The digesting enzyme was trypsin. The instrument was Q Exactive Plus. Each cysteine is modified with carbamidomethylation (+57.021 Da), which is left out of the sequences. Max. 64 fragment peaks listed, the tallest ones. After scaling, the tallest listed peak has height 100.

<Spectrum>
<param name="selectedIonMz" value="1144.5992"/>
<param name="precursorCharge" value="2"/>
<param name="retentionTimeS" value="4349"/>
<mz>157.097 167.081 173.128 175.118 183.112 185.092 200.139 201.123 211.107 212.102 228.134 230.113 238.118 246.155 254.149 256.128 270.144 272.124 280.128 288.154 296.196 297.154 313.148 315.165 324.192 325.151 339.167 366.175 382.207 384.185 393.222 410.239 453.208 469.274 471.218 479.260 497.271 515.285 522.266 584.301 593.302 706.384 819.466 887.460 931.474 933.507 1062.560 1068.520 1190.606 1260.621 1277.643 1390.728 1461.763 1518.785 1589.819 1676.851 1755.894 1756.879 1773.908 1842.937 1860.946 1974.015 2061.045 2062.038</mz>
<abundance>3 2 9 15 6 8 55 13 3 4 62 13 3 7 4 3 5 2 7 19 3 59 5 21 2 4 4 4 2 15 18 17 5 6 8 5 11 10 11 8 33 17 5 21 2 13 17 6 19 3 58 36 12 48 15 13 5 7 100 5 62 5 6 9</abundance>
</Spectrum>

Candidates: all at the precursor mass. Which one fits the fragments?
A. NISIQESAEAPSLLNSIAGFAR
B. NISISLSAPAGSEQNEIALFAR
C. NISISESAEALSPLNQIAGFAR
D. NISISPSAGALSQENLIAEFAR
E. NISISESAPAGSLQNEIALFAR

Answer: D
Number of matched b and y ions: 8 for A, 15 for B, 11 for C, 24 for D and 13 for E.

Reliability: 0.99
Fragment assignments:
- 157.097: int(SP-CO)
- 167.081: int(SP-H2O)
- 173.128: int(IS-CO)
- 175.118: y(1)+
- 183.112: int(IS-H2O)
- 185.092: int(SP)
- 200.139: a(2)+
- 201.123: int(IS)
- 211.107: b(2)-NH3+
- 228.134: b(2)+
- 238.118: int(PSA-H2O)
- 246.155: y(2)+
- 256.128: int(PSA)
- 270.144: int(SIS-H2O)
- 272.124: int(SPS)
- 288.154: int(SIS)
- 297.154: b(3)-H2O+
- 313.148: int(PSAG)
- 315.165: b(3)+
- 384.185: int(PSAGA)
- 393.222: y(3)+
- 410.239: b(4)-H2O+
- 497.271: b(5)-H2O+
- 515.285: b(5)+
- 522.266: y(4)+
- 593.302: y(5)+
- 706.384: y(6)+
- 819.466: y(7)+
- 887.460: y(17)++
- 933.507: y(8)+
- 1062.560: y(9)+
- 1190.606: y(10)+
- 1260.621: y(11)-NH3+
- 1277.643: y(11)+
- 1390.728: y(12)+
- 1461.763: y(13)+
- 1518.785: y(14)+
- 1589.819: y(15)+
- 1676.851: y(16)+
- 1755.894: y(17)-H2O+
- 1756.879: y(17)-NH3+
- 1773.908: y(17)+
- 1842.937: y(18)-H2O+
- 1860.946: y(18)+
- 1974.015: y(19)+
- 2061.045: y(20)+
- 2062.038: y(20)+ isotope